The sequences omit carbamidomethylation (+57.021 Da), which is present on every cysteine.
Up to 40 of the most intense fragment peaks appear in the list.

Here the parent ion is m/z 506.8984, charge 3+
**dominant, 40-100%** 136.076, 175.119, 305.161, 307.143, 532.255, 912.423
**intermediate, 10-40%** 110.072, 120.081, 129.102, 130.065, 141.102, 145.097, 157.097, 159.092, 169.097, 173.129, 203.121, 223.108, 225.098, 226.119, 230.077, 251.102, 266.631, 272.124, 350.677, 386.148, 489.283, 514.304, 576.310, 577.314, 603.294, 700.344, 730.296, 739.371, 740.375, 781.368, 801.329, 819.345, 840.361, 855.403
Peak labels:
307.143,y2
532.255,y4
266.631,y4 2+
603.294,y5
700.344,y6
350.677,y6 2+
251.102,b2
819.345,b7
129.102,y1-H2O
730.296,b6-H2O
801.329,b7-H2O
223.108,a2
386.148,int(PQC)
110.072,immonium H
136.076,immonium Y
159.092,immonium W
Peptide matches:
  SYSHWSAPAPQCK 0.90
Modified residues: only the fixed ones; Theoretical neutral mass: 1517.6721 Da; Explained intensity: 42%; Protein: C4b-binding protein alpha chain (C4BPA, P04003); Residues: 469-481; Organism: Homo sapiens; Order taken from the database: S1-Y2, S3-A7, P10-Q11, C12-K13

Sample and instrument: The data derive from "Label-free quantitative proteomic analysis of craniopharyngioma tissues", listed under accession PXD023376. This one is from Homo sapiens. Sample details: material: tumor tissue; clinical group: adamantinomatous craniopharyngioma. Digest: trypsin. These are HCD spectra acquired on Q Exactive Plus.